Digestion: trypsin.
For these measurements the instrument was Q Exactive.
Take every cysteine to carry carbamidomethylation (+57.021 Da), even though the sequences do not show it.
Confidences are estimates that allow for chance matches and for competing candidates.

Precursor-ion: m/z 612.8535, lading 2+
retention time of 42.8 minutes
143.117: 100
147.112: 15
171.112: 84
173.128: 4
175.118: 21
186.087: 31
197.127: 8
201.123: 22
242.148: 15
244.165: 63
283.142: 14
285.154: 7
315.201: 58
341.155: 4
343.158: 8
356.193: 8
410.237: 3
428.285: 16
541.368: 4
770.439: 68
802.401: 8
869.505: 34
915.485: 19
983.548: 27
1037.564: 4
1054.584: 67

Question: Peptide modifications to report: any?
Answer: No, there is none to report.

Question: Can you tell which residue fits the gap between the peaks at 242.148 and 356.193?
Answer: With a residue mass of 114.043, asparagine (N) matches the gap of 114.045.

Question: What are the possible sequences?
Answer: AVANVNDIIAPK
Match confidence: confident

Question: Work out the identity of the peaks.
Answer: 147.112 [y1] | 244.165 [y2] | 315.201 [y3] | 428.285 [y4] | 541.368 [y5] | 770.439 [y7] | 869.505 [y8] | 983.548 [y9] | 1054.584 [y10] | 171.112 [b2] | 242.148 [b3] | 356.193 [b4] | 1037.564 [y10-NH3] | 143.117 [a2] | 186.087 [int. AN] | 285.154 [int. VAN] | 343.158 [int. NDI]

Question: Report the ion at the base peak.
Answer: The m/z 143.117 peak is a2, meaning the first 2 residues (AV), charge 1+, minus CO.